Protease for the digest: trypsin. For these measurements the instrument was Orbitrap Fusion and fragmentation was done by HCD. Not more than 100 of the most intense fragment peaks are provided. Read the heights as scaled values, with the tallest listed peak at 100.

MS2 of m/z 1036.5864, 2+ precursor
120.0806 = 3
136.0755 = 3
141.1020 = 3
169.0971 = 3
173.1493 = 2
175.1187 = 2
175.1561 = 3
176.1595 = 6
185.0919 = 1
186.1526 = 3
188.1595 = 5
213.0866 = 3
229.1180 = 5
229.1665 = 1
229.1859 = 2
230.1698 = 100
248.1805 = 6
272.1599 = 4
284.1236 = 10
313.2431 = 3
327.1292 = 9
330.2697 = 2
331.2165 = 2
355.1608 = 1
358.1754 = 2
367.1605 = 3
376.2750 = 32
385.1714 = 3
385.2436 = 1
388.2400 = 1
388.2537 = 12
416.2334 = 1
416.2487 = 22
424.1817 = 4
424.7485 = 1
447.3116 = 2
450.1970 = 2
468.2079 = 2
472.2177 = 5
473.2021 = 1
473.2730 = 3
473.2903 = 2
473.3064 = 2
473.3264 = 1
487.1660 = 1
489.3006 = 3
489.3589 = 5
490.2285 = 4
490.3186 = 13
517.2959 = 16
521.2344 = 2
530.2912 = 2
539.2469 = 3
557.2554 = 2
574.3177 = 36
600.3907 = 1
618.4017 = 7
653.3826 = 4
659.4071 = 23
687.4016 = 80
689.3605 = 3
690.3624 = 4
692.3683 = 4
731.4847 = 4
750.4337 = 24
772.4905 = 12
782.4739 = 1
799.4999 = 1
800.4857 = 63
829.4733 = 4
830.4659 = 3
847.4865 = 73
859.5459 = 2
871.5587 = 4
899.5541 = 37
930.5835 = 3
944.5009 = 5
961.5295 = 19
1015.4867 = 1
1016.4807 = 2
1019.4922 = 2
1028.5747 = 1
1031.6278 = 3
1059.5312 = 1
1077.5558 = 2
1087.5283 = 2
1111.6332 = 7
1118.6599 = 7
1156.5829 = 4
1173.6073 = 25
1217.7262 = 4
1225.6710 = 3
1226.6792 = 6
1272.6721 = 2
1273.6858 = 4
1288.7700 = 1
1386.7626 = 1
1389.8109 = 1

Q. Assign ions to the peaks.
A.
230.1698 tag ion
687.4016 b4
847.4865 y5
800.4857 b5
899.5541 b6
574.3177 b3
376.2750 y1
1173.6073 y8
750.4337 y4
659.4071 a4
416.2487 b1
961.5295 y6
517.2959 b2
490.3186 y2
772.4905 a5
388.2537 a1
327.1292 PDN internal
1111.6332 b8
472.2177 NPPY internal
944.5009 y6-NH3
1156.5829 y8-NH3
653.3826 y3
272.1599 TGL internal
424.1817 PDNP internal
1273.6858 y9 M+1
871.5587 a6
489.3006 a2
830.4659 y5-NH3
136.0755 imm. Y
213.0866 PD internal
1225.6710 b9
1272.6721 y9
358.1754 PPY internal
521.2344 PDNPP internal
473.2903 y2-NH3
1059.5312 y7-NH3
782.4739 b5-H2O
385.2436 TGLI internal
185.0919 PD-CO internal

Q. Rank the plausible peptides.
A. [+229.1629]-WTGLIVPDNPPYNK[+229.1629]
Estimated probability: 0.99

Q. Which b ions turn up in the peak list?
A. b1, b2, b3, b4, b5, b6, b8 and b9.

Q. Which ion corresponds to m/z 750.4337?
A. m/z 750.4337 corresponds to y4, i.e. the last 4 residues (PYNK), charge 1+.

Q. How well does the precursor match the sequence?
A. Theoretical m/z 1036.5827; mass error +3.6 ppm.

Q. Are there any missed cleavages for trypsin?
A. No, none.